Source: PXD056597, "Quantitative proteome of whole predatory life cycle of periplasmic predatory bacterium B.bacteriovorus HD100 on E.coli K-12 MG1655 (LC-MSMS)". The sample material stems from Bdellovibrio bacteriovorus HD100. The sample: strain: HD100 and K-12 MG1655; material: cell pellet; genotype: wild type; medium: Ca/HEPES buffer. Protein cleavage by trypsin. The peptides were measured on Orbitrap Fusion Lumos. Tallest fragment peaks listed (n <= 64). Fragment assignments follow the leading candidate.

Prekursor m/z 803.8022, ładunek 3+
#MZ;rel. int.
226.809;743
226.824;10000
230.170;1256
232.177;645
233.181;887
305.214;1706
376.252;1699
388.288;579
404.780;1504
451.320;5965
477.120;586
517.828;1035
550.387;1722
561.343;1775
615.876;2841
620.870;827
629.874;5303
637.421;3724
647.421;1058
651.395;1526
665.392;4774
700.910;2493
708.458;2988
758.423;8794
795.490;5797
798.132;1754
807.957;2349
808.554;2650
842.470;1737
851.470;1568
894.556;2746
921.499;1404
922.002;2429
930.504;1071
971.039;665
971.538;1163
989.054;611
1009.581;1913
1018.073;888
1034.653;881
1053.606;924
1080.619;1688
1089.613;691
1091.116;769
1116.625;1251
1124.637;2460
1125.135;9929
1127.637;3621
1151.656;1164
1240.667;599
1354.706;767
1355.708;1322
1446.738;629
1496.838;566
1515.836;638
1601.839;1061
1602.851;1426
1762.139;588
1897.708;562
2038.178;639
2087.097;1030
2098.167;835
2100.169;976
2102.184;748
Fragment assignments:
| m/z | ion |
|---|---|
| 451.320 | y1 |
| 550.387 | y2 |
| 637.421 | y3 |
| 708.458 | y4 |
| 795.490 | y5 |
| 894.556 | y6 |
| 1009.581 | y7 |
| 1080.619 | y8 |
| 1151.656 | y9 |
| 1601.839 | y13 |
| 376.252 | b1 |
| 808.554 | b2 |
| 404.780 | b2^2 |
| 1034.653 | b4 |
| 517.828 | b4^2 |
| 561.343 | b5^2 |
| 629.874 | b6^2 |
| 665.392 | b7^2 |
| 700.910 | b8^2 |
| 1515.836 | b9 |
| 758.423 | b9^2 |
| 807.957 | b10^2 |
| 851.470 | b11^2 |
| 930.504 | b13^2 |
| 620.870 | b6-H2O^2 |
| 842.470 | b11-H2O^2 |
| 921.499 | b13-H2O^2 |
| 922.002 | b13-NH3^2 |
| 971.039 | b14-H2O^2 |
| 971.538 | b14-NH3^2 |
| 798.132 | precursor-NH3^3 |
| 305.214 | intact tag |
| 1602.851 | y13+i |
Leading candidate: [TMTpro]-AK[TMTpro]PESHAADVSASVK[TMTpro]
Certainty: 99%
Mods: a TMTpro tag on the N-terminus, a TMTpro tag on K2 and a TMTpro tag on K15 | Chemical formula: C87[13C]21H180N22[15N]6O32 | Monoisotopic mass: 2408.3845 Da | Matched intensity: 61% | Bonds covered: 13 of 14 | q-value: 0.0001 | Protein: GTP cyclohydrolase 1 (folE, Q6MK87) | Position in protein: 21-35 | Protein's organism: Bdellovibrio bacteriovorus | Precursor neutral mass: 2408.385 Da | Order taken from the database: P3-E4